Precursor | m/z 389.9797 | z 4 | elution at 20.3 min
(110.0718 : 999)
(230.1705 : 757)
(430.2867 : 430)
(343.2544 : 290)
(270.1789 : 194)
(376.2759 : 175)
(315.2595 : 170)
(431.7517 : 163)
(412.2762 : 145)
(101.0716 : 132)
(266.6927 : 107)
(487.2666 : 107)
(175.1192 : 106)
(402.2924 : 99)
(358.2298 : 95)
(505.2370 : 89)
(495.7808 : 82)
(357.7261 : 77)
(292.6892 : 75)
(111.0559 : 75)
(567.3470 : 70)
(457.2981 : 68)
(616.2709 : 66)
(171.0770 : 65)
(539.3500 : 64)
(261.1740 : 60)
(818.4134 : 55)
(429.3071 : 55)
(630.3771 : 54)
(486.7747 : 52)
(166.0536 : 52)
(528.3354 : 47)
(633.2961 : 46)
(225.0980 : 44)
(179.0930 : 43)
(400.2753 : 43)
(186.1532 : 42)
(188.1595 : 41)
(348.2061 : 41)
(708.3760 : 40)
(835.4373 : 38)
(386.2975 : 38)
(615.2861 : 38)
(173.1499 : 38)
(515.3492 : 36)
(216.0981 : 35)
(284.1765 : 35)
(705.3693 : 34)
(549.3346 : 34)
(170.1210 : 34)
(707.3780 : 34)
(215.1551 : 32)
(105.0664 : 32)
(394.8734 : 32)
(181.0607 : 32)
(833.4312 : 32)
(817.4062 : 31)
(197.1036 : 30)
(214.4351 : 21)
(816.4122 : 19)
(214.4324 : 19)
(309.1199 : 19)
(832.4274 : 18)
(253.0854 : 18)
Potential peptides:
#1 (+229.16)-ISHQSQDRK(+229.16), 99%
Formula: C60[13C]8H115N19[15N]2O20; Monoisotopic mass: 1555.8836 Da; Error: +3.9 ppm; Matched intensity: 68%; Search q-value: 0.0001; Species: Mus musculus; Measured neutral mass: 1555.890 Da
Assignments:
101.0716 → immonium Q
110.0718 → immonium H
197.1036 → SH-CO internal
216.0981 → QS internal
225.0980 → SH internal
230.1705 → intact tag
266.6927 → y2^2
284.1765 → b3^2
315.2595 → a1
343.2544 → b1
348.2061 → b4^2
376.2759 → y1
402.2924 → a2
412.2762 → b2-H2O
430.2867 → b2
431.7517 → y5^2
486.7747 → y6-H2O^2
487.2666 → y6-NH3^2
495.7808 → y6^2
515.3492 → y2-NH3
539.3500 → a3
549.3346 → b3-H2O
567.3470 → b3
630.3771 → y3-NH3

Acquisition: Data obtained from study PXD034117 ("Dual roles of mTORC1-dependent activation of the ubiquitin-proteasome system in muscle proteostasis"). Material from Mus musculus was analysed. Sample conditions: material: skeletal muscle. The digestion used trypsin. The measurements were made on Q Exactive HF.